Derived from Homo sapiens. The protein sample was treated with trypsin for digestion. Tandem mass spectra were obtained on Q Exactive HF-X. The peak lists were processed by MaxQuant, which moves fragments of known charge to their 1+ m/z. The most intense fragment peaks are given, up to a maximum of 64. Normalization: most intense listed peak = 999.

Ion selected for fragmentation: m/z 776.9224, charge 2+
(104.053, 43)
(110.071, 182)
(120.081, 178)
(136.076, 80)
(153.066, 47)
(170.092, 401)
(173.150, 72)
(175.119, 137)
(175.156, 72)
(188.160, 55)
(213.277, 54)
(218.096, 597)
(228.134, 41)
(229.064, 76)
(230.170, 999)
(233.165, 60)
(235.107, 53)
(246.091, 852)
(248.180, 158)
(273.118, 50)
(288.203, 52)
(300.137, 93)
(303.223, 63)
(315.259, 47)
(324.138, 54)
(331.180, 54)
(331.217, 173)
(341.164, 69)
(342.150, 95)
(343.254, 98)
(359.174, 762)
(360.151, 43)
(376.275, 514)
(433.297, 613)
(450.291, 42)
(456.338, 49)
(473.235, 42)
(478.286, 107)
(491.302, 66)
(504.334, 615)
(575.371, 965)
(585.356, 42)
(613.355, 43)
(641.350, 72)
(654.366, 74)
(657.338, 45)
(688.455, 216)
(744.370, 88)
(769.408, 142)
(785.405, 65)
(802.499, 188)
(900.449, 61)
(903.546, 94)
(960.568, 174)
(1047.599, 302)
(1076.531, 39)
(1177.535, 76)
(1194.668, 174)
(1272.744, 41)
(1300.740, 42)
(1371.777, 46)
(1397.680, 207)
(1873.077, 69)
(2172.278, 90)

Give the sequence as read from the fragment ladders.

Precursor record: m/z 776.9224 | charge 2+ | neutral mass 1551.830 Da.

y ladder from the C-terminus, baseline water + proton = 19.018:
y1 376.275: +357.257 = K(+229.16)
y2 433.297: +57.022 = G
y3 504.334: +71.037 = A
y4 575.371: +71.037 = A
y5 688.455: +113.084 = L/I
y6 802.499: +114.044 = N
y7 903.546: +101.047 = T
y8 960.568: +57.022 = G
y9 1047.599: +87.031 = S
y10 1194.668: +147.069 = F
MH+ minus the last y ion: 358.17 = an unresolved gap

b fragments, read from the N-terminus, starting with one proton (1.007):
b2 246.091: +245.084 = maybe M + N; order not shown
b3 359.174: +113.083 = L/I

Together the steps give {245.084}LFSGTNLAAGK(tmt), with each open stretch written as its mass. L = Leu or Ile.

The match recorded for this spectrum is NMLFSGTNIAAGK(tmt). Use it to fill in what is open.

245.084: NM, 245.083 by calculation
The peptide's calculated mass is 1551.828 Da.

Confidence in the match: 99%
Fragment annotation:
imm(M)	104.053
imm(F)	120.081
a2	218.096
internal-NI	228.134
b2-NH3	229.064
whole tag	230.170
internal-FS	235.107
b2	246.091
internal-GTN	273.118
a3	331.180
b3-H2O	341.164
b3-NH3	342.150
b3	359.174
internal-SGTN	360.151
y1	376.275
y2	433.297
y3	504.334
y4	575.371
y5	688.455
y6	802.499
y7	903.546
y8	960.568
y9	1047.599
y10	1194.668